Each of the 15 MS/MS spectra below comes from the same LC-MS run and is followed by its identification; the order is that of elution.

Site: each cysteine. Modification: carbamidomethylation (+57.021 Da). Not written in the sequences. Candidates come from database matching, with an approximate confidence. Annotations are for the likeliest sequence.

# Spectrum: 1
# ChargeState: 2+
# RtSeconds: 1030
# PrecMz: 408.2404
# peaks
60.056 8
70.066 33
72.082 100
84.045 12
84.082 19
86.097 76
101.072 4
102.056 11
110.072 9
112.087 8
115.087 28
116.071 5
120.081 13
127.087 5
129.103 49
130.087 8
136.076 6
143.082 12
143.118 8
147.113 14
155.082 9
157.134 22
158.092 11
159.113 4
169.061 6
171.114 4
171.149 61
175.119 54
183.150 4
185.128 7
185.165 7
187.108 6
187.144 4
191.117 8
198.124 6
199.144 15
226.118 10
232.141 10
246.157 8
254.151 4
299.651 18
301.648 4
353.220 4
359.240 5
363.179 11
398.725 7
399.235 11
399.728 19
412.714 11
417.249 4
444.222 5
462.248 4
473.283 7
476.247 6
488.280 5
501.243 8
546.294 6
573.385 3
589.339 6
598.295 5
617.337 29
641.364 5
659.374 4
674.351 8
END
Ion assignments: imm(V) (72.082); imm(L/I) (86.097); a2 (171.149); y1 (175.119); y7 (617.337); precursor-NH3(2+) (399.728); b2 (199.144); y1-NH3 (158.092); precursor-H2O(2+) (399.235); imm(R-NH3) (112.087); GL-CO internal (143.118); y5 (473.283); b8 (641.364); GL internal (171.114)
Proposed peptide: VVGSGAGLR, fairly confident
Modified residues: none
Formula: C34H62N12O11
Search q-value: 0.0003

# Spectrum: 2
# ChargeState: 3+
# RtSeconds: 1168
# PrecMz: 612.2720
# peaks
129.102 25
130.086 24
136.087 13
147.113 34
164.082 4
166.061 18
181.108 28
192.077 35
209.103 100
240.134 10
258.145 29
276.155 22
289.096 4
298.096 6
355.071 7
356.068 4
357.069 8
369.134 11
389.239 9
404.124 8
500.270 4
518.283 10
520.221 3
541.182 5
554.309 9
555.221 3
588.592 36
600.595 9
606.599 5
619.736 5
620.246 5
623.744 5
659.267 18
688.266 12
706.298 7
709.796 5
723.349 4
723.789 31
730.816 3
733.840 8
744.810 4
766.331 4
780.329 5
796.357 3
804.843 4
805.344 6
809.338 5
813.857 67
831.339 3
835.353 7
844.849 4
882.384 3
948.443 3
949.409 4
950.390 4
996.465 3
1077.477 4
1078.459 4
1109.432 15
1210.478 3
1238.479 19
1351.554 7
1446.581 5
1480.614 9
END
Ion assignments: b2 (209.103); y13(2+) (813.857); y14(3+) (588.592); y1 (147.113); b12(2+) (723.789); y2-H2O (258.145); a2 (181.108); y1-H2O (129.102); y1-NH3 (130.086); y2 (276.155); b11(2+) (659.267); b3 (369.134); y4 (518.283); y3 (389.239); y12(2+) (733.840); CQD internal (404.124); b5-NH3(2+) (298.096); y13-NH3(2+) (805.344); HCQD internal (541.182); b12 (1446.581); b13(2+) (780.329); precursor-NH3(3+) (606.599); CQ internal (289.096); y4-H2O (500.270); b14(2+) (844.849); y14(2+) (882.384); b9(2+) (520.221)
Proposed peptide: AHCQDVGRDYDEIEK, confident
Modified residues: only the fixed ones
Formula: C75H115N23O29S
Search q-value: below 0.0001

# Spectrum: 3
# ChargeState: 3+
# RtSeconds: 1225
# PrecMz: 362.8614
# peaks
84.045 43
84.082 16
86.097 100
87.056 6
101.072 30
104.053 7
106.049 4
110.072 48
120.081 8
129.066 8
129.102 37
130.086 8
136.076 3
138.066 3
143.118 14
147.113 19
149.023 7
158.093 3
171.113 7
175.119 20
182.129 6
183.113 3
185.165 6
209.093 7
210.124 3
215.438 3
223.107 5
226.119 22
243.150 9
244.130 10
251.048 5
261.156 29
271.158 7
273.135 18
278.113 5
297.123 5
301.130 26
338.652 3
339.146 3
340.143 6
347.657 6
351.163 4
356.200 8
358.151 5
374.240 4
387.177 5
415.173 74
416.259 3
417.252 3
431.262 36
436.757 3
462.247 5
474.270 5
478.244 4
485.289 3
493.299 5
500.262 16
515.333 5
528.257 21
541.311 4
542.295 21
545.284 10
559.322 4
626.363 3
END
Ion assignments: imm(L/I) (86.097); b4 (415.173); imm(H) (110.072); imm(Q-NH3) (84.045); y1-H2O (129.102); y4 (431.262); imm(Q) (101.072); y2 (261.156); b2 (301.130); y5-NH3 (542.295); b5 (528.257); y1 (147.113); a2 (273.135); a5 (500.262); imm(K-NH3) (84.082); GL-CO internal (143.118); y2-NH3 (244.130); y1-NH3 (130.086); GL internal (171.113); b3-H2O (340.143); imm(N) (87.056); b3 (358.151); YGG internal (278.113); a4 (387.177); y3 (374.240); y5 (559.322); imm(Y) (136.076)
Proposed peptide: HYGGLQGLNK, confident
Modified residues: none
Formula: C48H75N15O14
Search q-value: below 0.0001

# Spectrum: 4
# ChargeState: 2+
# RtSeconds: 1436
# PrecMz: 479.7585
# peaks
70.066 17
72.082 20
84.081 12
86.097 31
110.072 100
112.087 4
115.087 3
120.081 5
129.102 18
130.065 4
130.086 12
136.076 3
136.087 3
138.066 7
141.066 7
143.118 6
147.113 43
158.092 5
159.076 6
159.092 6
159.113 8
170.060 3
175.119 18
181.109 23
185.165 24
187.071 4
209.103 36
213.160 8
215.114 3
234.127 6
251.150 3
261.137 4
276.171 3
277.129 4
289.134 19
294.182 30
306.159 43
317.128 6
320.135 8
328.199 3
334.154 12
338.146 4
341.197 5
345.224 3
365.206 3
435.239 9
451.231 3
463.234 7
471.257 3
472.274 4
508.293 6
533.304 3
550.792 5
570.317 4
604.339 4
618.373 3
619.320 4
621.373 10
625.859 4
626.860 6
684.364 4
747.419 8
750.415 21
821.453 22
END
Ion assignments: imm(H) (110.072); b2 (209.103); imm(L/I) (86.097); a2 (181.109); y7 (821.453); y6 (750.415); y1 (175.119); y5 (621.373); b3-H2O (320.135); y4 (508.293); y1-NH3 (158.092); b3 (338.146); imm(R-NH3) (112.087); imm(Y) (136.076); b4 (451.231); y3-NH3 (328.199); y2-NH3 (215.114); y3 (345.224)
Proposed peptide: HAELYIGR, confident
Modified residues: none
Formula: C43H67N13O12
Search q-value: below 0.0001

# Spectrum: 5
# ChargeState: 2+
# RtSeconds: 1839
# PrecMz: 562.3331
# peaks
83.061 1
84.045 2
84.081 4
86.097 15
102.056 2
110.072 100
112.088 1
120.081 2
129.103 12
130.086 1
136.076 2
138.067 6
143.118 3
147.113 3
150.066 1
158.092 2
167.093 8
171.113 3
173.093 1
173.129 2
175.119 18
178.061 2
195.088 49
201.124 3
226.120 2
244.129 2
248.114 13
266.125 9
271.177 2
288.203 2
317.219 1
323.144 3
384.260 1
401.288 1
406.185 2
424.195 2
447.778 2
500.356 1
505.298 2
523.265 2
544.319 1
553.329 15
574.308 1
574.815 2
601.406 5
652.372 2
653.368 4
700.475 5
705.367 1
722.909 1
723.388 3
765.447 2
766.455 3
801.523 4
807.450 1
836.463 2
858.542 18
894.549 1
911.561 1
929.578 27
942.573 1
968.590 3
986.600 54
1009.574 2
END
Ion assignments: imm(H) (110.072); y10 (986.600); b2 (195.088); y9 (929.578); y8 (858.542); y1 (175.119); precursor-H2O(2+) (553.329); imm(L/I) (86.097); b3-H2O (248.114); b3 (266.125); a2 (167.093); y5 (601.406); y6 (700.475); y7 (801.523); TV internal (201.124); y10-H2O (968.590); b4 (323.144); y2 (288.203); y2-NH3 (271.177); b9 (836.463); b5 (424.195); TV-CO internal (173.129); y1-NH3 (158.092); b5-H2O (406.185); b6 (523.265); y3 (401.288); b8-H2O (705.367); y4 (500.356); y3-NH3 (384.260); imm(R-NH3) (112.088); y9-H2O (911.561)
Proposed peptide: HGAGTVTVLLR, confident
Modified residues: none
Formula: C49H86N16O14
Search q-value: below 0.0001

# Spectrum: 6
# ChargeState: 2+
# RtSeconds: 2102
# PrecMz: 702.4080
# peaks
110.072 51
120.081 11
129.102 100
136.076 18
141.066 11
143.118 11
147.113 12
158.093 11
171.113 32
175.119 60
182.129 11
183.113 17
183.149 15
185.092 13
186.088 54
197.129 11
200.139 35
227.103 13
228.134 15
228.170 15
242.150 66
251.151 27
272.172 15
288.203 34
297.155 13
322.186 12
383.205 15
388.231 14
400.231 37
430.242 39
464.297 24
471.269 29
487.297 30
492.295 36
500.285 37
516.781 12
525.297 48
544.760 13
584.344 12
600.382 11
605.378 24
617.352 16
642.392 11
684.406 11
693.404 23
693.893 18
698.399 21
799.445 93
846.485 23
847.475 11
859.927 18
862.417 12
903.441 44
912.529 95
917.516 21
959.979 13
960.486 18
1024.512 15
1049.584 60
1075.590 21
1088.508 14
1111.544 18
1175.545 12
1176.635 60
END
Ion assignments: y8 (912.529); y7 (799.445); b3 (242.150); y9 (1049.584); y1 (175.119); imm(H) (110.072); y9(2+) (525.297); y3 (400.231); b5 (492.295); NI-CO internal (200.139); b2 (171.113); y4 (471.269); LH internal (251.151); a5 (464.297); b6 (605.378); precursor-H2O(2+) (693.404); y6 (698.399); precursor-NH3(2+) (693.893); y11(2+) (617.352); NI internal (228.134); y3-NH3 (383.205); APQ internal (297.155); ALH internal (322.186); y9-NH3(2+) (516.781); y1-NH3 (158.093); a2 (143.118)
Proposed peptide: VAALHLTNIAPQR, confident
Modified residues: none
Formula: C62H106N20O17
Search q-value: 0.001

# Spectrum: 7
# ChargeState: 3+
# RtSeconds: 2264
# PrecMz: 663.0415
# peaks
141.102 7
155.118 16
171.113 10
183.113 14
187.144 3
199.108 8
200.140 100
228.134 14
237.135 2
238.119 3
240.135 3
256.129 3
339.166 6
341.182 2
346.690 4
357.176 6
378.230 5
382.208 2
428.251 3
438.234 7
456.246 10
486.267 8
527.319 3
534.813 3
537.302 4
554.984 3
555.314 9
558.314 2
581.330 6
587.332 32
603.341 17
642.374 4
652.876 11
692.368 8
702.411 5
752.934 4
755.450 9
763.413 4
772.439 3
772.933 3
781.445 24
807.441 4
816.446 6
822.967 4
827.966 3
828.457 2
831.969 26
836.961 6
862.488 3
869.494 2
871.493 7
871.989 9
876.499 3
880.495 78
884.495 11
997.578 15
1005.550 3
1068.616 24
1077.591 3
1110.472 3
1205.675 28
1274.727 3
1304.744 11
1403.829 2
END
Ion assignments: a2 (200.140); y18(2+) (880.495); y18(3+) (587.332); y12 (1205.675); y17(2+) (831.969); y11 (1068.616); y16(2+) (781.445); y12(2+) (603.341); y10 (997.578); b2 (228.134); y13 (1304.744); y9 (884.495); y13(2+) (652.876); PT-CO internal (171.113); PTGTV internal (456.246); PTGTVV internal (555.314); y18-NH3(2+) (871.989); y8 (755.450); PT internal (199.108); y6 (486.267); y18-H2O(2+) (871.493); PTGT internal (357.176); y8(2+) (378.230); y14(2+) (702.411); y15(2+) (752.934); y7 (642.374); y17-H2O(2+) (822.967); y16-NH3(2+) (772.933); y11(2+) (534.813); PTG internal (256.129); y17(3+) (554.984); y16-H2O(2+) (772.439); PTG-H2O internal (238.119); VH internal (237.135)
Proposed peptide: NIPTGTVVHAIELRPGGGAK, confident
Modified residues: none
Formula: C87H147N27O26
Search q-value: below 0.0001

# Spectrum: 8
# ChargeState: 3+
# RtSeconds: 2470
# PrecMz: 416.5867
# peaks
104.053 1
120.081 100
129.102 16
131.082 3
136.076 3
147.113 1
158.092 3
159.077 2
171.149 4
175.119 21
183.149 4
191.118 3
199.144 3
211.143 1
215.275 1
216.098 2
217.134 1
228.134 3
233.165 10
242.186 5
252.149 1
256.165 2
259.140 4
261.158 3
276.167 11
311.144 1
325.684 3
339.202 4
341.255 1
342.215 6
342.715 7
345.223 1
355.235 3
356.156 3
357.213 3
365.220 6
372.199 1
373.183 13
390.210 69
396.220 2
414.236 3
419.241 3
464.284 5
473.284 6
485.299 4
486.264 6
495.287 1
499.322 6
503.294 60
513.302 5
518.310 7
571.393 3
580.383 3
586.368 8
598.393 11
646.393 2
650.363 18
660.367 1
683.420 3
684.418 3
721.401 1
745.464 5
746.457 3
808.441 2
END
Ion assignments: imm(F) (120.081); y3 (390.210); y4 (503.294); y1 (175.119); y5 (650.363); y3-NH3 (373.183); y2 (276.167); b6 (598.393); FL-CO internal (233.165); y4-NH3 (486.264); b2 (242.186); b7 (745.464); VV-CO internal (171.149); y2-NH3 (259.140); y1-NH3 (158.092); LN internal (228.134); VV internal (199.144); y5(2+) (325.684); FL internal (261.158); SA-CO internal (131.082); VVSA internal (357.213); b6-H2O (580.383); NT internal (216.098); SA internal (159.077); b3 (341.255); y6 (721.401); y4(2+) (252.149); y3-H2O (372.199)
Proposed peptide: LKVVSAFLNTR, confident
Modified residues: none
Formula: C57H98N16O15
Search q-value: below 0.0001

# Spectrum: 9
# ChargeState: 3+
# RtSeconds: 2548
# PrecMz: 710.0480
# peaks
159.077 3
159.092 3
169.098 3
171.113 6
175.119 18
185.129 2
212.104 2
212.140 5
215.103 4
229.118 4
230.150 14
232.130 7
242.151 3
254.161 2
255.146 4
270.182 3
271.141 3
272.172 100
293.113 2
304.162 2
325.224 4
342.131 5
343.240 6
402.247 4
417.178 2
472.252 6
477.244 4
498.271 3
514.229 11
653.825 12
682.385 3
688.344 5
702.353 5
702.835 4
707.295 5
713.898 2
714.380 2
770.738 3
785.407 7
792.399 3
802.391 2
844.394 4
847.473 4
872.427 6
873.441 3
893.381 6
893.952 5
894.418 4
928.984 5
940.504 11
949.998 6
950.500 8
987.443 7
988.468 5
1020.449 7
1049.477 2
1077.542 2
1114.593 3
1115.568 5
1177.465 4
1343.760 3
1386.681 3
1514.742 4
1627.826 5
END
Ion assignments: y2 (272.172); y1 (175.119); b2 (230.150); PPGFD internal (514.229); y18(2+) M+1 (950.500); y7 (785.407); y9 (987.443); y18(2+) (949.998); b3 (343.240); LG internal (171.113); y8 (872.427); y6 (688.344); b18(2+) (928.984); y10 (1115.568); b2-H2O (212.140); b3-H2O (325.224); y2-NH3 (255.146); LQ internal (242.151); b13 (1343.760); PGFD internal (417.178); y2-H2O (254.161)
Proposed peptide: TKLGAMGLQLKDSPPGFDPR, fairly confident
Modified residues: none
Formula: C94H154N26O28S
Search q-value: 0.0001

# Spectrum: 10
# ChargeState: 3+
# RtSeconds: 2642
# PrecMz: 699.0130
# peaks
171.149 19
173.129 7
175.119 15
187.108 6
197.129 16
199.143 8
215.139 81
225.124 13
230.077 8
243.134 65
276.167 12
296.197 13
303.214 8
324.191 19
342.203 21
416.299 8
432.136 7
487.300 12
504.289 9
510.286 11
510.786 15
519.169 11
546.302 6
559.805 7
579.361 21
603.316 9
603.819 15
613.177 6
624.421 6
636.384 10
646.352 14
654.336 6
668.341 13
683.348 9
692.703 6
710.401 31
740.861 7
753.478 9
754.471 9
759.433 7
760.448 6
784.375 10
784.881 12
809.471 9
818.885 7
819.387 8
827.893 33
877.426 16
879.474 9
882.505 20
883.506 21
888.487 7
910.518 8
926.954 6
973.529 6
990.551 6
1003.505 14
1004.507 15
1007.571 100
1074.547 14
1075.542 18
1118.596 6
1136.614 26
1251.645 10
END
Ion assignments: y8 (1007.571); a2 (215.139); b2 (243.134); y14(2+) (827.893); y5 (710.401); y9 (1136.614); y4 (579.361); b3 (342.203); VV-CO internal (171.149); b3-H2O (324.191); y15(2+) (877.426); b2-H2O (225.124); y13(2+) M+1 (784.881); y13(2+) (784.375); y10 (1251.645); y6 (809.471); y8(2+) (504.289); y11(2+) (683.348); y7 (910.518); y2 (303.214); DN internal (230.077); y3 (416.299); VV internal (199.143); y14-H2O(2+) M+1 (819.387); y9-H2O(2+) (559.805); y12(2+) (740.861); SDND internal (432.136); y14-H2O(2+) (818.885); y16(2+) (926.954); y8-NH3 (990.551); y9-H2O (1118.596); VS internal (187.108)
Proposed peptide: ELVVSSDNDEPTVMYLRK, fairly confident
Modified residues: none
Formula: C90H147N23O32S
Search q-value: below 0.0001
Probable co-eluting peptide: RLAAVIEEHADELGLAETR, 3+, precursor 698.37. Ions: y1 (175.119); y2 (276.167); b6 (624.421); y6 (646.352); y7 (759.433); b8 (882.505); y9 (1003.505); y10 (1074.547)

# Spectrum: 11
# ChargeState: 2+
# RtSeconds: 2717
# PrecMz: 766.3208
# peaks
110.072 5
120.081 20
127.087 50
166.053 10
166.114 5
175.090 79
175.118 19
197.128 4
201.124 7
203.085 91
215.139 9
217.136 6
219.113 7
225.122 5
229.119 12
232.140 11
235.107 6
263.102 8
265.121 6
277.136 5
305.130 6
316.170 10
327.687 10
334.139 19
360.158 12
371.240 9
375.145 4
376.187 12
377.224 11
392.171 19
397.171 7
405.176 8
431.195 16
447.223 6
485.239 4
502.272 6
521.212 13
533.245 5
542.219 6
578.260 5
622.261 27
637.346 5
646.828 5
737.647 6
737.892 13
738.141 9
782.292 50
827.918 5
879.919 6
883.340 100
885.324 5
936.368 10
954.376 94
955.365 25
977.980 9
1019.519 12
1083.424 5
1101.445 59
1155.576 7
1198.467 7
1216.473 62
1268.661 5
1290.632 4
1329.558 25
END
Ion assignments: y7 (883.340); y8 (954.376); b2 (203.085); a2 (175.090); y10 (1216.473); y9 (1101.445); y6 (782.292); y5 (622.261); y11 (1329.558); imm(F) (120.081); y3 (392.171); y1 (175.118); DFA internal (334.139); b4 (431.195); y4 (521.212); LD internal (229.119); MLD internal (360.158); LDF internal (376.187); y2 (232.140); y8-H2O (936.368); b3 (316.170); DF internal (263.102); LD-CO internal (201.124); FA internal (219.113); y10-H2O (1198.467); DF-CO internal (235.107); LDFA internal (447.223); y9-H2O(2+) (542.219); y9-H2O (1083.424); b5 (578.260); y3-NH3 (375.145)
Proposed peptide: AMLDFATCTECGR, confident
Modified residues: only the fixed ones
Formula: C61H98N18O22S3
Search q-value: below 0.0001

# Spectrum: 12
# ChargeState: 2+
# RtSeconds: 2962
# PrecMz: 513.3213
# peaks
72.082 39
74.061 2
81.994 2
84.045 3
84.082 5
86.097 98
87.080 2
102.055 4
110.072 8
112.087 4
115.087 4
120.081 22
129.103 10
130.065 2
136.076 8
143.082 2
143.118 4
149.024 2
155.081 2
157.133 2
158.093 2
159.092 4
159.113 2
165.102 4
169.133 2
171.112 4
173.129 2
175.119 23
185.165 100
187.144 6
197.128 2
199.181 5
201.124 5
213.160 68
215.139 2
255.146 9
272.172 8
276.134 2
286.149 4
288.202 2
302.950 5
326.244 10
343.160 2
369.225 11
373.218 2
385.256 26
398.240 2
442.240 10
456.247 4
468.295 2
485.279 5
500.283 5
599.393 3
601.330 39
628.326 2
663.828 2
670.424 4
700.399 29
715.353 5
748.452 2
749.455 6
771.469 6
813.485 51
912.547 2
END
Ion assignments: a2 (185.165); imm(L/I) (86.097); b2 (213.160); y7 (813.485); imm(V) (72.082); y5 (601.330); y6 (700.399); y3 (385.256); y1 (175.119); b3 (326.244); y2-NH3 (255.146); y2 (272.172); VT internal (201.124); y4 (500.283); imm(R-NH3) (112.087); y7-H2O(2+) (398.240); imm(T) (74.061); VT-CO internal (173.129); y1-NH3 (158.093); y8 (912.547)
Proposed peptide: LVLVTDLPR, confident
Modified residues: none
Formula: C47H84N12O13
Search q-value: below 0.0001

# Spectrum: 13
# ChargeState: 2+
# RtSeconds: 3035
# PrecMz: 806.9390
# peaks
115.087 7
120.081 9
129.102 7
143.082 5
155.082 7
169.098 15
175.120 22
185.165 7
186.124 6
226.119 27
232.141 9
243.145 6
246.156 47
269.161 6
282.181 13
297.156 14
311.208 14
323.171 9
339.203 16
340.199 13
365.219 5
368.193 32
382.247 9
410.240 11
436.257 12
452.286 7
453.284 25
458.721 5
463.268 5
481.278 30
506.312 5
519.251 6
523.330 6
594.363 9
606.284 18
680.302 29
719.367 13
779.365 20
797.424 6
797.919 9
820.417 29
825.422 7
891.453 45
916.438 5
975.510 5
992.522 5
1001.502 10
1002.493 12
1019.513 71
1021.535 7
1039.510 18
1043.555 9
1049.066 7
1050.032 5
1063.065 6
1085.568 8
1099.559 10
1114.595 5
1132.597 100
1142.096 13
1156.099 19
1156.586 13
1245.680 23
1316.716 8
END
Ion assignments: y11 (1132.597); y10 (1019.513); y2 (246.156); y9 (891.453); b5 (368.193); b6 (481.278); y8 (820.417); AGP internal (226.119); a6 (453.284); y12 (1245.680); y1 (175.120); y6 (606.284); GPAI internal (339.203); PA internal (169.098); b4 (297.156); y7 (719.367); PAI internal (282.181); a5 (340.199); y10-NH3 (1002.493); y10-H2O (1001.502); b7 (594.363); y13 (1316.716); GP internal (155.082); a2 (115.087); y5 (519.251); a4 (269.161); b6-H2O (463.268); y11-H2O (1114.595); b2 (143.082)
Proposed peptide: AAGPAIIQATLSASDAR, confident
Modified residues: none
Formula: C68H117N21O24
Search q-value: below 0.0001

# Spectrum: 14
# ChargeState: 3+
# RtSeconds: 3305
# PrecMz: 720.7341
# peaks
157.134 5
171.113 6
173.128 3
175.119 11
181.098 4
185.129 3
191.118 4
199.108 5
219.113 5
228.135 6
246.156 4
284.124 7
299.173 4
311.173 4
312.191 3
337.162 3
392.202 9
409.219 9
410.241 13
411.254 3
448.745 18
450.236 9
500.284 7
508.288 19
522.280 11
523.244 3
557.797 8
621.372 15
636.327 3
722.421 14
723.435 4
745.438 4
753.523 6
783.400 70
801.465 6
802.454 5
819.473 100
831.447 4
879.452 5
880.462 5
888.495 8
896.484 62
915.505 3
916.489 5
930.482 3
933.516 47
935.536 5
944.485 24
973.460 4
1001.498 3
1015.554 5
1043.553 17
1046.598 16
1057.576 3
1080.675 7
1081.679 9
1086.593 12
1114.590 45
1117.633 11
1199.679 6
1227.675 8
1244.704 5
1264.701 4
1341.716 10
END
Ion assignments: y7 (819.473); b7 (783.400); b8 (896.484); y8 (933.516); b10 (1114.590); y4 (508.288); b8(2+) (448.745); b9 (1043.553); y9 (1046.598); y5 (621.372); y6 (722.421); y7(2+) (410.241); a10 (1086.593); b9(2+) (522.280); y10 (1117.633); y1 (175.119); b12 (1341.716); b7(2+) (392.202); y3 (409.219); b10(2+) (557.797); b11 (1227.675); PAD internal (284.124); b4 (500.284); y7-H2O (801.465); LN internal (228.135); a11 (1199.679); PT-CO internal (171.113); PT internal (199.108); y7-NH3 (802.454); a9 (1015.554); FA internal (219.113); y8-NH3 (916.489); AL-CO internal (157.134); b8-NH3 (879.452); PT-H2O internal (181.098); y11 (1264.701); y2 (246.156); b5(2+) (299.173); FA-CO internal (191.118); AL internal (185.129); y8-H2O (915.505); PTI internal (312.191)
Proposed peptide: LRTEPADIFALNPTIVYAR, confident
Modified residues: none
Formula: C99H158N26O28
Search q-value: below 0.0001
Probable co-eluting peptide: AQHWLSVGAQPTEPVLAILK, 3+, precursor 720.07. Ions: b3 (337.162); b4 (523.244); b5 (636.327); y7 (753.523)

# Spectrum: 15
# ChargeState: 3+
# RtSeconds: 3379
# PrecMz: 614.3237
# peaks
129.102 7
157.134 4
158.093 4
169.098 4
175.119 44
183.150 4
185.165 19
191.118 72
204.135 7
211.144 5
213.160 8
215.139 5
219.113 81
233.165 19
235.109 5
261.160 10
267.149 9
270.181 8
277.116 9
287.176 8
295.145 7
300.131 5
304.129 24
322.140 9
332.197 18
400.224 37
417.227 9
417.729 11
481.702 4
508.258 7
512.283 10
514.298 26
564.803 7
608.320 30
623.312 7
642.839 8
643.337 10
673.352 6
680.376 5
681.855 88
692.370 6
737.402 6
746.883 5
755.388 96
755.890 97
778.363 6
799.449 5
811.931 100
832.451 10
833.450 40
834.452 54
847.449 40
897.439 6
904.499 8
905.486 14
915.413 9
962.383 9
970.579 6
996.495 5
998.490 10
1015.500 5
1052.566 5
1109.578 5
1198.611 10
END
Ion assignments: y13(2+) (811.931); y12(2+) M+1 (755.890); y12(2+) (755.388); y11(2+) (681.855); b2 (219.113); a2 (191.118); y1 (175.119); y14(2+) (847.449); y6(2+) (400.224); y10(2+) (608.320); y4 (514.298); LF-CO internal (233.165); b3 (332.197); y5 (643.337); y8-NH3 (998.490); LF internal (261.160); FF-CO internal (267.149); y9(2+) (564.803); y8(2+) (508.258); FF internal (295.145); y7-NH3 (897.439); LT internal (215.139); PL internal (211.144); y6 (799.449); FS internal (235.109); PL-CO internal (183.150); y1-NH3 (158.093)
Proposed peptide: FALFFSLTDREPLER, confident
Modified residues: none
Formula: C86H129N21O24
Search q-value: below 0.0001

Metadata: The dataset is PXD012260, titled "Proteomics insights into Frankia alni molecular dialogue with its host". Species sampled: Frankia alni ACN14a. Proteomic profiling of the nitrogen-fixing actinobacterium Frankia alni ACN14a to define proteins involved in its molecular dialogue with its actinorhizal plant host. Experimental condition: strain: ACN14a. Cleaved with trypsin. The instrument in this experiment was Q Exactive.